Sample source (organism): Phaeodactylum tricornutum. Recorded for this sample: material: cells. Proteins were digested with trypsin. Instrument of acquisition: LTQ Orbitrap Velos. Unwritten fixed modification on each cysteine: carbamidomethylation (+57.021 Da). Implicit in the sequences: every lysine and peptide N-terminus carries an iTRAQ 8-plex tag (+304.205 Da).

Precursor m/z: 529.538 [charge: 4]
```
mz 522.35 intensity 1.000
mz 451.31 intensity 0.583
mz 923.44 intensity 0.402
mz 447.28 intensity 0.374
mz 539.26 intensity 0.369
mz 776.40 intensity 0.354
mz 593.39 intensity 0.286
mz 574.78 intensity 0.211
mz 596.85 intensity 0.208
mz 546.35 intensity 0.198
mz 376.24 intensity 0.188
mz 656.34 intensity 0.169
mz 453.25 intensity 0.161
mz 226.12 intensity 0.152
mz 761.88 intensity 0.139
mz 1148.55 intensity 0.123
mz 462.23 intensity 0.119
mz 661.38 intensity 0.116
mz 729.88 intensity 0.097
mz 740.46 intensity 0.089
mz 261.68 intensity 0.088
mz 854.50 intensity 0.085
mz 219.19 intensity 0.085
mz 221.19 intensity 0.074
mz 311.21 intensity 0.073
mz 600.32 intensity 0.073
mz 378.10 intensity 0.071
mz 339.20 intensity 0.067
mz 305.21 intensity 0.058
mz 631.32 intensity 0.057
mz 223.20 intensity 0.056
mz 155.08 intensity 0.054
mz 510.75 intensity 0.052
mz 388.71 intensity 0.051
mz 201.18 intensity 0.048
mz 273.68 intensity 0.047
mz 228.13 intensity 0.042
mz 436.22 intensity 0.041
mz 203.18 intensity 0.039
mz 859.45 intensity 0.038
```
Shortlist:
1. AAVDDM(ox)PGAINFAAK, almost certain, 99%
PTMs: oxidation on M6; Molecular formula: C79[13C]14H151N23[15N]2O28S; Calculated mass: 2114.1291 Da; Matched intensity: 68%; Bonds covered: 12 of 14; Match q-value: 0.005; Protein match: Protein fucoxanthin chlorophyll a/c protein (PTTT1_LOCUS15975, A0A8J9X5E0); Residues: 32-46; Stretches of unproven order: P7-A9
Explained peaks:
```
mz 522.35 intensity 1.000 "y2"
mz 451.31 intensity 0.583 "y1"
mz 923.44 intensity 0.402 "b6"
mz 447.28 intensity 0.374 "b2"
mz 539.26 intensity 0.369 "unknown"
mz 776.40 intensity 0.354 "b5"
mz 593.39 intensity 0.286 "y3"
mz 574.78 intensity 0.211 "unknown"
mz 596.85 intensity 0.208 "y9^2+"
mz 546.35 intensity 0.198 "b3"
mz 376.24 intensity 0.188 "b1"
mz 656.34 intensity 0.169 "unknown"
mz 453.25 intensity 0.161 "unknown"
mz 226.12 intensity 0.152 "int(PGA)"
mz 761.88 intensity 0.139 "unknown"
mz 1148.55 intensity 0.123 "b9"
mz 462.23 intensity 0.119 "unknown"
mz 661.38 intensity 0.116 "b4"
mz 729.88 intensity 0.097 "unknown"
mz 740.46 intensity 0.089 "y4"
mz 261.68 intensity 0.088 "y2^2+"
mz 854.50 intensity 0.085 "y5"
mz 219.19 intensity 0.085 "unknown"
mz 221.19 intensity 0.074 "unknown"
mz 311.21 intensity 0.073 "unknown"
mz 600.32 intensity 0.073 "unknown"
mz 378.10 intensity 0.071 "unknown"
mz 339.20 intensity 0.067 "int(PGAI)"
mz 305.21 intensity 0.058 "intact tag"
mz 631.32 intensity 0.057 "unknown"
mz 223.20 intensity 0.056 "unknown"
mz 155.08 intensity 0.054 "int(PG)"
mz 510.75 intensity 0.052 "unknown"
mz 388.71 intensity 0.051 "unknown"
mz 201.18 intensity 0.048 "unknown"
mz 273.68 intensity 0.047 "unknown"
mz 228.13 intensity 0.042 "unknown"
mz 436.22 intensity 0.041 "unknown"
mz 203.18 intensity 0.039 "unknown"
mz 859.45 intensity 0.038 "unknown"
```